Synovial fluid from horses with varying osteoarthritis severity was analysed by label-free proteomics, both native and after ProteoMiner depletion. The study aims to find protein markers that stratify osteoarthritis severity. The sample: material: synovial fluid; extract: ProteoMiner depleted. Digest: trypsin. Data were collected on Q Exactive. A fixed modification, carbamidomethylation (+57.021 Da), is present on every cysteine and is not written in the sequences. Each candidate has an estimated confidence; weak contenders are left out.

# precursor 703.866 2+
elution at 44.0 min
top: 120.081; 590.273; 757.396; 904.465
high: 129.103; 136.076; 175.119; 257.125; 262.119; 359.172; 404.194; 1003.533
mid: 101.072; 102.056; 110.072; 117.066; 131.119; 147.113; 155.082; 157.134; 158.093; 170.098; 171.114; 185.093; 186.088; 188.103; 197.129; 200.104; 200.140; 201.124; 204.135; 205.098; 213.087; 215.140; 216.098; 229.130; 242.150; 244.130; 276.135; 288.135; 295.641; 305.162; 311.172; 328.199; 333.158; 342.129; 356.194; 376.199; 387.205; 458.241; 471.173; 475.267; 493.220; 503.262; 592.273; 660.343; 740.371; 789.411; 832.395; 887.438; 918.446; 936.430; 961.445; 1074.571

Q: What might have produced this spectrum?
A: FGGAAVFPSQAQAR
Chance of being right: 0.99

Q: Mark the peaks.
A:
757.40 y7
904.47 y8
120.08 imm(F)
1003.53 y9
262.12 b3
257.13 internal GGAA
404.19 b5
175.12 y1
205.10 b2
333.16 b4
376.20 a5
188.10 internal SQ-CO
216.10 internal SQ
1074.57 y10
186.09 internal GGA
229.13 y2-NH3
305.16 a4
158.09 y1-NH3
887.44 y8-NH3
101.07 imm(Q)
503.26 b6
740.37 y7-NH3
200.10 internal QA
185.09 internal PS
242.15 internal AAV
660.34 y6
475.27 a6
171.11 internal AV

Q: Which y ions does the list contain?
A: y1, y6, y7, y8, y9 and y10.

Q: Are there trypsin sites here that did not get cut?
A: None were missed.